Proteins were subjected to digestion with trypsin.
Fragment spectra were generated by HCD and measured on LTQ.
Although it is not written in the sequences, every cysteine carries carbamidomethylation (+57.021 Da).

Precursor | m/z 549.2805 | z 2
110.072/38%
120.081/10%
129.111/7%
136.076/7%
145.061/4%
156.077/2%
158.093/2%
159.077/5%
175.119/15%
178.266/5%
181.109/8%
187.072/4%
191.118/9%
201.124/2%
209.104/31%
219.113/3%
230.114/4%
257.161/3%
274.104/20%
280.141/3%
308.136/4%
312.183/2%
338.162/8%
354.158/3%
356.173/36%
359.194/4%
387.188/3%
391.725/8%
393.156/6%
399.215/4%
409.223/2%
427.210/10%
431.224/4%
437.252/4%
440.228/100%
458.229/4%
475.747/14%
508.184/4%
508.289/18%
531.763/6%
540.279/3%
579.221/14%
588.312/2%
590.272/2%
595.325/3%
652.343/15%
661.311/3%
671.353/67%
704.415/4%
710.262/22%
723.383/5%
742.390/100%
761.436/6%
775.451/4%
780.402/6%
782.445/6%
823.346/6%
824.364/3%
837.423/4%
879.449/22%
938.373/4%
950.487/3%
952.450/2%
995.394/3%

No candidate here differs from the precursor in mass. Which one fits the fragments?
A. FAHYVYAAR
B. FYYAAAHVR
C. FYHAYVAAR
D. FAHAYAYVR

Result: D, FAHAYAYVR. b and y ions with a match: 8 for A, 4 for B, 3 for C and 14 for D.

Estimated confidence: 99%
Annotated peaks:
  175.119 y1
  437.252 y3
  508.289 y4
  671.353 y5
  742.390 y6
  879.449 y7
  440.228 y7 2+
  950.487 y8
  475.747 y8 2+
  219.113 b2
  356.173 b3
  427.210 b4
  590.272 b5
  661.311 b6
  158.093 y1-NH3
  257.161 y2-NH3
  338.162 b3-H2O
  191.118 a2
  399.215 a4
  540.279 prec-H2O 2+
  181.109 int(AH-CO)
  209.104 int(AH)
  280.141 int(AHA)
  110.072 Imm-H
  120.081 Imm-F
  136.076 Imm-Y